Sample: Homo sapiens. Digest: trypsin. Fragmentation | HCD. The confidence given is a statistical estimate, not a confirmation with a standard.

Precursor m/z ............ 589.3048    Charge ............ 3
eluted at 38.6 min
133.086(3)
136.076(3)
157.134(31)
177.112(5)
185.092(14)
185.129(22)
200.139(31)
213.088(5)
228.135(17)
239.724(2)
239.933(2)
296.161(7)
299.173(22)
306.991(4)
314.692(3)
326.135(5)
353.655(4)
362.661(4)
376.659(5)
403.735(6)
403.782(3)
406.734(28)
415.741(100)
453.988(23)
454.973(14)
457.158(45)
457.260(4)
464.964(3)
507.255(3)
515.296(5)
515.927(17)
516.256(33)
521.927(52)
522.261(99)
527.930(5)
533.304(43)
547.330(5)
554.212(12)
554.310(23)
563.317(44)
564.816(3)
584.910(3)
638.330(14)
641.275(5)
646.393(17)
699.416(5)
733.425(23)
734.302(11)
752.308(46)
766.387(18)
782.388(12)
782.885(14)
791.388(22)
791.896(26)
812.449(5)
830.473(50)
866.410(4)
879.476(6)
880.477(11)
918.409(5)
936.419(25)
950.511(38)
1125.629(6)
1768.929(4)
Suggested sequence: ALPDEDPPTPSIASLSR
ID confidence: fairly confident
Calculated mass: 1764.8894 Da; Share of listed intensity explained: 53%; Cleavages seen: 6 of 16; Species: Homo sapiens; Stretches of unproven order: A1-L2, P3-D6, P7-T9, A13-R17
Labelled peaks: 533.304 [y5], 646.393 [y6], 733.425 [y7], 830.473 [y8], 415.741 [y8²⁺], 1125.629 [y11], 563.317 [y11²⁺], 791.388 [y15²⁺], 527.930 [y15³⁺], 185.129 [b2], 641.275 [b6], 936.419 [b9], 515.296 [y5-H2O], 314.692 [y6-H2O²⁺], 812.449 [y8-H2O], 406.734 [y8-H2O²⁺], 457.260 [y9-H2O²⁺], 554.310 [y11-H2O²⁺], 782.388 [y15-H2O²⁺], 782.885 [y15-NH3²⁺], 918.409 [b9-H2O], 157.134 [a2], 185.092 [internal PS], 213.088 [internal PD], 296.161 [internal PPT], 457.158 [internal PDED], 554.212 [internal PDEDP], 791.896 [y15²⁺+i]